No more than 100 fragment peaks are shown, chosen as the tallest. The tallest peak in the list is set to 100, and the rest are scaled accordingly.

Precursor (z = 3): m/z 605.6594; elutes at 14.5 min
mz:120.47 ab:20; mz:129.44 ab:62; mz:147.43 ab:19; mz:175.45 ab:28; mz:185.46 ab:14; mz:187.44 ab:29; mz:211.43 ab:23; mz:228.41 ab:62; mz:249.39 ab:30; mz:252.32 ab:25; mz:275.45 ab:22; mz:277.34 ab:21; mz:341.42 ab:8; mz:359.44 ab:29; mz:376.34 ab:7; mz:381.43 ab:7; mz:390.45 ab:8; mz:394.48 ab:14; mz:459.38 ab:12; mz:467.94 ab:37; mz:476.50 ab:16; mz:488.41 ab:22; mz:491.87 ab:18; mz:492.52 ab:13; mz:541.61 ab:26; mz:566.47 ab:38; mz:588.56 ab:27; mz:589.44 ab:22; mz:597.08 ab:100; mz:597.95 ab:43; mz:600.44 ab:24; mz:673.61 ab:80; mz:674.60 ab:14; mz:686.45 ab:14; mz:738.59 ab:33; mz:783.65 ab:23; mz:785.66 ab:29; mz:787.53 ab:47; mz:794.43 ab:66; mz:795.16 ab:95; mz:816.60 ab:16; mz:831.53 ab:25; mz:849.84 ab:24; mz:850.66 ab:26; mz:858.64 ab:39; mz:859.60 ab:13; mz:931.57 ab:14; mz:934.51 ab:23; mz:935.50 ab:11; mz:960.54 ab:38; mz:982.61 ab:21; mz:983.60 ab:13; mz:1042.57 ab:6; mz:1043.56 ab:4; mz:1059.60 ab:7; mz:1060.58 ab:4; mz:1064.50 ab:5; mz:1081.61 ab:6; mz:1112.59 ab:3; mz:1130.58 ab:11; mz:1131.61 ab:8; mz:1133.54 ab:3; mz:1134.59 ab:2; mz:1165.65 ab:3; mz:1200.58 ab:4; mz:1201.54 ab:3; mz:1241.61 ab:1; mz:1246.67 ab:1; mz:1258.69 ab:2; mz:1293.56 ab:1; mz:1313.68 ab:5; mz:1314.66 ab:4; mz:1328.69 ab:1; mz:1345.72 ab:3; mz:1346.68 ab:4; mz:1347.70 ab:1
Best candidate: VQIESQAQDLGQKDKK - 0.99
Formula: C76H131N23O28; Error: +1.6 ppm; Matched intensity: 23%; Species: Mus musculus
Annotated peaks:
275.45 → y2
341.42 → b3
390.45 → y3
492.52 → y13+++
673.61 → y12++
686.45 → y6-NH3
785.66 → y14-H2O++
794.43 → y14++
816.60 → y7
858.64 → y15++
931.57 → y8
1042.57 → y9-NH3
1043.56 → y9-NH3 M+1
1059.60 → y9
1060.58 → y9 M+1
1112.59 → b10
1130.58 → y10
1131.61 → y10 M+1
1258.69 → y11
1345.72 → y12
1346.68 → y12 M+1

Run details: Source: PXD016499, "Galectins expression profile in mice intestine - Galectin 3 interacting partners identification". organism=Mus musculus. The sample: strain: C57BL/6; material: jejunum enterocytes. Proteins were proteolysed with trypsin. Fragmentation technique: HCD. Fragment tolerance: 0.5 m/z.